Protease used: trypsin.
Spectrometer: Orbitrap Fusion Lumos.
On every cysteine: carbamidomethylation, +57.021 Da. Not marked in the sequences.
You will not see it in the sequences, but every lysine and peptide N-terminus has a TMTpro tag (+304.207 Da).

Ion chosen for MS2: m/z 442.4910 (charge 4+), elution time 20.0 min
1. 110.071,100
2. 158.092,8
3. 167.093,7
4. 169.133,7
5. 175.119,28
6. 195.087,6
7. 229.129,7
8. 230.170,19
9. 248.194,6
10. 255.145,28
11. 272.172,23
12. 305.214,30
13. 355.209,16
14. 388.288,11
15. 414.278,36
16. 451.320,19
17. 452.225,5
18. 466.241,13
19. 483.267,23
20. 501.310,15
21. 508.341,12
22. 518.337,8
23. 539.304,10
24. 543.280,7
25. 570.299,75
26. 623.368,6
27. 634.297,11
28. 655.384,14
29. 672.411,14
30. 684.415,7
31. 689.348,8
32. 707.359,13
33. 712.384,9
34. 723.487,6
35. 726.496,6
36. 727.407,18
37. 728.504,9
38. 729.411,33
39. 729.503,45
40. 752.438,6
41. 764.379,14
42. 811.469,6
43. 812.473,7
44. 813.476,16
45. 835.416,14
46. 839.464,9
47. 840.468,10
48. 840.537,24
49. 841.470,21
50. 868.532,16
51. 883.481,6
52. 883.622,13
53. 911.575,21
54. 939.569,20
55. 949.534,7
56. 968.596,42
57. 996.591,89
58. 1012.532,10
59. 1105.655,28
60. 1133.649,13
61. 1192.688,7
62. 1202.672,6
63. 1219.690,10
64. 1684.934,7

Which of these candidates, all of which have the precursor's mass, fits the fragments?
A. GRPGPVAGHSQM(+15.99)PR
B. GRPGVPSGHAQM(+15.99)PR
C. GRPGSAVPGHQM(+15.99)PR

Option A.

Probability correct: 0.99
Ions assigned:
110.071: imm H
158.092: y1-NH3+
175.119: y1+
255.145: y2-NH3+
272.172: y2+
305.214: tag ion
355.209: y3-CH4SO+
483.267: y4-CH4SO+
501.310: b2-NH3+
518.337: b2+
570.299: y5-CH4SO+
634.297: y5+
655.384: b4-NH3+
672.411: b4+
707.359: y6-CH4SO+
752.438: b5-NH3+
764.379: y7-CH4SO+
835.416: y8-CH4SO+
840.537: a6+
868.532: b6+
911.575: a7+
939.569: b7+
968.596: a8+
996.591: b8+
1105.655: a9+
1133.649: b9+
1202.672: b10-H2O+